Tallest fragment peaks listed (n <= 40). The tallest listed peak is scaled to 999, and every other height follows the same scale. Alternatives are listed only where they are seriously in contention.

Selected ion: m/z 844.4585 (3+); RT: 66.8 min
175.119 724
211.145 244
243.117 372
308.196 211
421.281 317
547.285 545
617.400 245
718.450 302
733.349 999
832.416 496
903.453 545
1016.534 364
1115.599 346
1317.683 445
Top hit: LPPLPVTPGMEGAGVVIAVGEGVTDR
Assignment confidence: firm
Other contenders: none found
Modifications: none
Calculated monoisotopic mass: 2530.3465 Da
Precursor mass error: +2.8 ppm
Bond coverage: 13 of 25
Protein's organism: Equus caballus
Measured neutral mass: 2530.354 Da
Stretches of unproven order: L1-P2, P5-V6, P8-G14, G20-E21, G22-D25
Fragment ions: 175.119: y1, 211.145: b2, 308.196: b3, 421.281: b4, 547.285: y5, 617.400: b6, 718.450: b7, 733.349: y7, 832.416: y8, 903.453: y9, 1016.534: y10, 1115.599: y11, 1317.683: b14

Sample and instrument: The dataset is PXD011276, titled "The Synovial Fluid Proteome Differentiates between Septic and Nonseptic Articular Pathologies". The origin of the sample is Equus caballus. Protein cleavage by trypsin. Spectra were acquired on Q Exactive.